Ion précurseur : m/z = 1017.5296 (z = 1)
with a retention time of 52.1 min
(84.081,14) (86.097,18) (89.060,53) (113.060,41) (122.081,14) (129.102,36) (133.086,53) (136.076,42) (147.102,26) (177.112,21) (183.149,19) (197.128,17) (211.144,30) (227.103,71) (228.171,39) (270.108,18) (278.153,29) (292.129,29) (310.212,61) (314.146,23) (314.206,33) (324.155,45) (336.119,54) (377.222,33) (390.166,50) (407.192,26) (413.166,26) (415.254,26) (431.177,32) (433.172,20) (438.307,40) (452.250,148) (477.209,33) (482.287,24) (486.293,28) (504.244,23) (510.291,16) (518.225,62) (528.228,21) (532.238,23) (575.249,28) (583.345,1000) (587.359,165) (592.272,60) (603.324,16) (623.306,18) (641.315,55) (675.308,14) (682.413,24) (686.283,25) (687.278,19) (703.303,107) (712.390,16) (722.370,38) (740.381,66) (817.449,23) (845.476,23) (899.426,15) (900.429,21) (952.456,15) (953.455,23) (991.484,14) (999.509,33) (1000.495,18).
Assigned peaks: 84.081 imm. K-NH3, 86.097 imm. L/I, 278.153 y2, 377.222 y3, 413.166 b4-H2O, 431.177 b4, 528.228 b5, 587.359 y5, 623.306 b6-H2O, 641.315 b6, 712.390 a7, 722.370 b7-H2O, 740.381 b7, 817.449 y7, 999.509 prec-H2O, 1000.495 prec-NH3
Top hit: AETEPIVKM [0.99]
PTMs: none; Theoretical neutral mass: 1016.5212 Da; Explained intensity: 19%; Bonds covered: 5 of 8; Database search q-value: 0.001; Protein match: Eukaryotic translation initiation factor 3 subunit E (EIF3E, P60228); Stretches of unproven order: A1-E2, T3-E4, K8-M9
Apparently also in the isolation window: GDYVPPEKL (1+), giving 336.119 b3, 486.293 y4, 532.238 b5, 583.345 y5, 682.413 y6, 845.476 y7

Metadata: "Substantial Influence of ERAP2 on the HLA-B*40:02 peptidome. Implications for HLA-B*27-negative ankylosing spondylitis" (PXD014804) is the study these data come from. The material is from Homo sapiens. The sample: strain: HMy2.C1R transfected with HLA-B*40:02; material: B lymphoblastoid cells; extract: HLA class I-bound peptides (W6/32 immunoaffinity, acid elution). Data were acquired on peptides that had not been treated with a protease. Fragment spectra were generated by HCD and measured on Q Exactive.